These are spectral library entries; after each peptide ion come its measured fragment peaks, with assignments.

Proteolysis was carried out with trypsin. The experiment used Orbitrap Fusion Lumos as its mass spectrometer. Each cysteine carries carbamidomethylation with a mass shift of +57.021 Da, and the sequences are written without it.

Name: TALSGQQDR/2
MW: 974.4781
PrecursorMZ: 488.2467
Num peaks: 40
101.071 32 imm(Q)
129.102 12
143.118 83
145.097 26 a2
171.113 22
173.092 26 b2
175.119 48 y1
185.092 7
212.103 12
213.087 7
230.113 6
246.156 70
280.126 9
299.171 7
361.182 18
385.182 11
394.187 39
471.215 15
518.240 7
542.219 8
576.273 48
603.283 24 y5
605.287 9
647.281 16
677.320 100
690.315 63 y6
703.304 7
718.372 24
746.348 11
770.342 9
787.367 17
788.352 25
800.316 16
803.399 34 y7
805.378 44
817.387 10
818.328 8
846.431 15
939.466 8
957.387 17
Certainty: 90%